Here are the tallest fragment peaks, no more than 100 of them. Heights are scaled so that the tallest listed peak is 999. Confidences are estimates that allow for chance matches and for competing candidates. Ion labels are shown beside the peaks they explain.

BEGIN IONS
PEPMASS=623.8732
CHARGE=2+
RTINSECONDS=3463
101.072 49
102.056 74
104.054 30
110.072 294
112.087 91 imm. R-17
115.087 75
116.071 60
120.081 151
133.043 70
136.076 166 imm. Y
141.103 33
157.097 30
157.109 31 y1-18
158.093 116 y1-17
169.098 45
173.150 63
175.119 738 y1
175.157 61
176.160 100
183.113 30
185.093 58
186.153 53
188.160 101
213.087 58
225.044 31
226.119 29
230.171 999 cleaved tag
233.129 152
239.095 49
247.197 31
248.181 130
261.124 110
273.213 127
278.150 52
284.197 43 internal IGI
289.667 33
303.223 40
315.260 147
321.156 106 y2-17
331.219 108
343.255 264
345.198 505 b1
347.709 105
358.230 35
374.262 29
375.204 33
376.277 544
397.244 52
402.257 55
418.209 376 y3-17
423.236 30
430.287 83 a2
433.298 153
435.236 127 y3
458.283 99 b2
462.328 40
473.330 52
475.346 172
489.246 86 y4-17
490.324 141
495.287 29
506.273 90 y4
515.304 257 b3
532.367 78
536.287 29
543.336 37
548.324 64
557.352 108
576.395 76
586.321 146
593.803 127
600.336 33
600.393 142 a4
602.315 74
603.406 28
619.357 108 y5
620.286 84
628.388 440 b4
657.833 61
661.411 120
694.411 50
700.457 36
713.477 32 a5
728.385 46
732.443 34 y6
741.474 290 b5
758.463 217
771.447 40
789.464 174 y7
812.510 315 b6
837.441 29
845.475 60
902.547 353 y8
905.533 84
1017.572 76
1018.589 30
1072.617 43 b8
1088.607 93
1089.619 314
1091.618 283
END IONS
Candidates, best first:
  [TMT6plex]-DIGIIAPYR (firm, 99%)
Calculated monoisotopic mass: 1245.7284 Da | Bond coverage: 7 of 8 | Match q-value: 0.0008 | Protein: RNA helicase (MOV10, I3KBG6) | Position in protein: 838-846 | Taxon: Oreochromis niloticus | Neutral mass: 1245.732 Da | Order taken from the database: P7-Y8

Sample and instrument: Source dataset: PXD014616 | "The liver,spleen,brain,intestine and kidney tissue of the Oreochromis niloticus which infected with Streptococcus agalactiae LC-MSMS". Sample: Oreochromis niloticus niloticus. Experimental condition: fraction: 5. Cleaved with trypsin. MS/MS on Q Exactive, fragmentation by HCD.